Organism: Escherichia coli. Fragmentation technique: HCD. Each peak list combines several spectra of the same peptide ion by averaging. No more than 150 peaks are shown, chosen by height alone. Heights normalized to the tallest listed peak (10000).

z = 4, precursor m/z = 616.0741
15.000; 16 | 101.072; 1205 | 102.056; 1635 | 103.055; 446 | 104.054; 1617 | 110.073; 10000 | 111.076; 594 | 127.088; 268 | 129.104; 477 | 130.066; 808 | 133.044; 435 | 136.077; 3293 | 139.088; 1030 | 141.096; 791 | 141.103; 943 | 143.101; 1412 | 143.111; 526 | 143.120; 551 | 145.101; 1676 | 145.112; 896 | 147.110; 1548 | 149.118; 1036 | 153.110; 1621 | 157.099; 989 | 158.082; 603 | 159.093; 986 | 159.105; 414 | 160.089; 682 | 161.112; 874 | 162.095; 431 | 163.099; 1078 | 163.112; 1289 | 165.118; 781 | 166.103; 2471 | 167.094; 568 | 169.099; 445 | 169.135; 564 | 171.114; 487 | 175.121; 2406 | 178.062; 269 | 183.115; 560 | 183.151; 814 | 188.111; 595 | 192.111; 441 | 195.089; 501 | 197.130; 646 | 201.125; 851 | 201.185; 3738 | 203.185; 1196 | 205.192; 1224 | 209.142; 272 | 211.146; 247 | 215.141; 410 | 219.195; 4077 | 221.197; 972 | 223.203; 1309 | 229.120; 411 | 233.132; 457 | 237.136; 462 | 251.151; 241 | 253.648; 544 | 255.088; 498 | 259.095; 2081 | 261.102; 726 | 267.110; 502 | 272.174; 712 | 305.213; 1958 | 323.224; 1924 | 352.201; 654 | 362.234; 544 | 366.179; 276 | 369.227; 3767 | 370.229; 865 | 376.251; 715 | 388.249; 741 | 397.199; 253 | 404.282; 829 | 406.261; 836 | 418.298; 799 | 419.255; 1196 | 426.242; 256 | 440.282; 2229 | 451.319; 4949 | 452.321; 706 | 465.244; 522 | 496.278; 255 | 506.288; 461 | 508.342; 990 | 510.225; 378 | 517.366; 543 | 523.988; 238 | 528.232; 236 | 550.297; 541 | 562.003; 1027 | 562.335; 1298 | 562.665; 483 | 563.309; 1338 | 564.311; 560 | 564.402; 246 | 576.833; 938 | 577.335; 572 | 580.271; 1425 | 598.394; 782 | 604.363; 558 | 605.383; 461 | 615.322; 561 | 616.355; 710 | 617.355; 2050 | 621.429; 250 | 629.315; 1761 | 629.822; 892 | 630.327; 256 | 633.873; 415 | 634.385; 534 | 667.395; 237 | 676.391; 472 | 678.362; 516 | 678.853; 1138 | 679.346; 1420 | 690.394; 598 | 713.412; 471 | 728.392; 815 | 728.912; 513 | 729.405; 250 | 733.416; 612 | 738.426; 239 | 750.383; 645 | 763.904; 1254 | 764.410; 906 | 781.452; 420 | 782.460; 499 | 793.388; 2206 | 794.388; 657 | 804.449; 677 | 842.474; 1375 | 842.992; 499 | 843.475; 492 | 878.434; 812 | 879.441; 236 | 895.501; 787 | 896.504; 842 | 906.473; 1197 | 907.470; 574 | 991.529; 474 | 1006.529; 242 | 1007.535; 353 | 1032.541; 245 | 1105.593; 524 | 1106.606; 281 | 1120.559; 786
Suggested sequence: [iTRAQ8plex]-C[Carbamidomethyl]DVAQLEHVVAMAGIGHPPR
Match probability: 99%
Runners-up: none
Formula: C99[13C]7H173N32[15N]O30S2 | Calculated mass: 2460.2673 Da | Protein: Tetraacyldisaccharide 4'-kinase (lpxK, P27300) | Protein's organism: Escherichia coli
Ion assignments:
- y1, 175.121
- y2, 272.174
- y3, 369.227
- y4, 506.288
- y4^2+, 253.648
- y5, 563.309
- y6, 676.391
- y7, 733.416
- y8, 804.449
- y10, 1006.529
- y11, 1105.593
- b1, 465.244
- b2, 580.271
- b3, 679.346
- b4, 750.383
- b5, 878.434
- b6, 991.529
- b7, 1120.559
- b8^2+, 629.315
- b9^2+, 678.853
- b10^2+, 728.392
- b11^2+, 763.904
- y3-17, 352.201
- internal EHV, 366.179
- Imm-Q, 101.072
- Imm-E, 102.056
- Imm-M, 104.054
- Imm-H, 110.073
- Imm-C(cam), 133.044
- cleaved tag, 305.213
- Imm-H isotope, 111.076
- y3 isotope, 370.229
- y5 isotope, 564.311
- b8^2+ isotope, 629.822
- b8^2+ 2nd isotope, 630.327
- b11^2+ isotope, 764.410
- b5 isotope, 879.441
- y11 isotope, 1106.606